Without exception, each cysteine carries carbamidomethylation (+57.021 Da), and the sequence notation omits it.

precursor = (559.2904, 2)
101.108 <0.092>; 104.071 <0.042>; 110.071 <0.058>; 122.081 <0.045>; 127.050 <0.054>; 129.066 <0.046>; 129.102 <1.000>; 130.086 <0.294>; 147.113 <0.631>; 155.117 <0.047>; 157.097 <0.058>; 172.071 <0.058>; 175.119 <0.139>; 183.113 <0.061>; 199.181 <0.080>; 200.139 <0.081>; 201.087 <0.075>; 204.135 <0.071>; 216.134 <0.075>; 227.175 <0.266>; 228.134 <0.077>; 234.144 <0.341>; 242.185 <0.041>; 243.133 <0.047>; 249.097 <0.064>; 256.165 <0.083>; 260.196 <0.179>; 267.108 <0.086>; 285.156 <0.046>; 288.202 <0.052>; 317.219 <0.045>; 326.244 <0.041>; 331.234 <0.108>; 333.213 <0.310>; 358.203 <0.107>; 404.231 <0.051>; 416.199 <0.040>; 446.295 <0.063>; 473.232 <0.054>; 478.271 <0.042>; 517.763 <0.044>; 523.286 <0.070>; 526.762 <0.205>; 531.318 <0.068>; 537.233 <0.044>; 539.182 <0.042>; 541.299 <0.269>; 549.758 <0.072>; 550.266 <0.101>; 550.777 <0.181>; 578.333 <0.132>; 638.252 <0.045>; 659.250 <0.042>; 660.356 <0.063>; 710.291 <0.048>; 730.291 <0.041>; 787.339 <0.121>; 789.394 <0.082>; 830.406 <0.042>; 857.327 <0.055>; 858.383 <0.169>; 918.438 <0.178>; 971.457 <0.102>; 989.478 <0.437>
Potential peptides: {"KAEEEAEALK": 0.99}
PTMs: none; Error: -0.0 ppm; Cleavages seen: 8 of 9; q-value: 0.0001; Observed mass: 1116.566 Da
Peak annotations: 101.108 a1; 129.102 y1-H2O; 130.086 y1-NH3; 147.113 y1; 183.113 b2-NH3; 200.139 b2; 242.185 y2-H2O; 260.196 y2; 331.234 y3; 531.318 y5; 550.777 precursor-NH3²⁺; 660.356 y6; 787.339 b7; 789.394 y7; 858.383 b8; 918.438 y8; 971.457 b9; 989.478 y9

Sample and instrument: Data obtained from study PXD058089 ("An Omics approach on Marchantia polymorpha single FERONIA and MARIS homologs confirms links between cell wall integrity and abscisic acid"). In terms of species, the sample is from Marchantia polymorpha. Sample details: run type: fraction series; material: thallus with rhizoids; pooled conditions: Tak-1, Tak-2, Mpfer-1, Mpmri-1; extract: strong cation exchange fractionation; fraction: SCX fraction 6. Digestion of the proteins employed trypsin. Spectra were recorded on Q Exactive Plus using HCD fragmentation.